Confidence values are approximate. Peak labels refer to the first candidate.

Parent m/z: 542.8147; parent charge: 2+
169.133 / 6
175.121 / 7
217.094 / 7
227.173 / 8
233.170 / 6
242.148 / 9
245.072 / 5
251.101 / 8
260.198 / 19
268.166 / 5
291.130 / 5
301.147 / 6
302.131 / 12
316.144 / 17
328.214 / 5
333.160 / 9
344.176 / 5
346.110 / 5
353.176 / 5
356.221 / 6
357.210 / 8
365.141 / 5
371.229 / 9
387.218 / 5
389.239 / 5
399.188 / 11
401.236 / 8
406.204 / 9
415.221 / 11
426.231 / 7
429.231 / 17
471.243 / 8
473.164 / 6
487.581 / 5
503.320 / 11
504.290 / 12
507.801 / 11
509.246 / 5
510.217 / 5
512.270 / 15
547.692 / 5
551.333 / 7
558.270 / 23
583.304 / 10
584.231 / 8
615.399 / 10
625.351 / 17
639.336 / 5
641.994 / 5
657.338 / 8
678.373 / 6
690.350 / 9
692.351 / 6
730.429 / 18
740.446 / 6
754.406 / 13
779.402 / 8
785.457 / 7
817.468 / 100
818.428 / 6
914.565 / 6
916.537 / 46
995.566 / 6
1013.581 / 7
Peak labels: 260.198: y2 | 268.166: b3 | 356.221: internal-IIE | 357.210: y6-17^2+ | 371.229: y3-18 | 389.239: y3 | 399.188: internal-PVSD | 415.221: internal-VSDI | 429.231: internal-SDII | 471.243: internal-DIIE | 512.270: internal-PVSDI | 583.304: b6 | 615.399: y5 | 625.351: internal-PVSDII | 678.373: b7-18 | 730.429: y6 | 817.468: y7 | 916.537: y8 | 995.566: y9-18 | 1013.581: y9
Candidate: APVSDIIEIK
How sure: near certain
Could also be: nothing close
Modified residues: none; Elemental formula: C49H85N11O16; Explained intensity: 50%; From protein: Electron transfer flavoprotein subunit alpha, mitochondrial (Etfa, P13803); Position in protein: 130-139; Measured neutral mass: 1083.615 Da; Specificity: one end was not made by the enzyme

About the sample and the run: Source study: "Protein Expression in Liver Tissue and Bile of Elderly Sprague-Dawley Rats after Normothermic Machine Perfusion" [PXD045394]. The sample originates from Rattus norvegicus. Conditions of this sample: strain: Sprague-Dawley; material: liver tissue. The proteins underwent trypsin digestion. Instrument for these spectra: impact II.